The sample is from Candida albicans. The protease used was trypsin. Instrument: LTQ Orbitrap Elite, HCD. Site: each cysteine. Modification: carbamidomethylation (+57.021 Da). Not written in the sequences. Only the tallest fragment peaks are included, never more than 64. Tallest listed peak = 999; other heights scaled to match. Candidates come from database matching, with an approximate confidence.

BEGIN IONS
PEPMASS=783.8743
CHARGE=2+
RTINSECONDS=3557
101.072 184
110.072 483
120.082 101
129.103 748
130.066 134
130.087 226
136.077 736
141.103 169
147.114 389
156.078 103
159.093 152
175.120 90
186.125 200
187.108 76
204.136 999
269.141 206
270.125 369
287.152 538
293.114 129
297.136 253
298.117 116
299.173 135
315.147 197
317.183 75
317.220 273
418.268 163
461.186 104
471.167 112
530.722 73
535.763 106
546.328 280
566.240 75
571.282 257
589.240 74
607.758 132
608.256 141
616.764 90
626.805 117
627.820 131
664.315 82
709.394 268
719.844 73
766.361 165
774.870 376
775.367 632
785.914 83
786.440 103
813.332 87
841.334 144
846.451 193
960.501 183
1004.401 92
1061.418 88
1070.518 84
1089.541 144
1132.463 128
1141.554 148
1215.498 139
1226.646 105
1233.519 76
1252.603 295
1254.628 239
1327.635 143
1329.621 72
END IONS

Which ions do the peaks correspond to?
y1 = 147.11; y2 = 204.14; y3 = 317.22; y4 = 418.27; y6 = 546.33; y7 = 709.39; y8 = 846.45; y9 = 960.50; y10 = 1089.54; y11 = 1252.60; y11²⁺ = 626.81; y12²⁺ = 719.84; b2 = 315.15; y1-H2O = 129.10; y1-NH3 = 130.09; y2-H2O = 186.13; y2-NH3 = 187.11; b2-H2O = 297.14; b2-NH3 = 298.12; b3-NH3 = 461.19; b4-H2O = 589.24; b6-NH3 = 841.33; b7-NH3 = 1004.40; b8-NH3 = 1061.42; b8-H2O²⁺ = 530.72; b9-NH3 = 1132.46; b9-H2O²⁺ = 566.24; b10-H2O²⁺ = 616.76; a1 = 101.07; a2 = 287.15; prec-H2O²⁺ = 774.87; prec-NH3²⁺ = 775.37; int YE = 293.11; imm H = 110.07; imm Y = 136.08; imm W = 159.09

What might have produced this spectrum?
* QWYENHYGATLGK [secure, 99%]

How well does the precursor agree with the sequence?
The mass error is +4.9 ppm, as the calculated m/z is 783.8704.

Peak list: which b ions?
b2.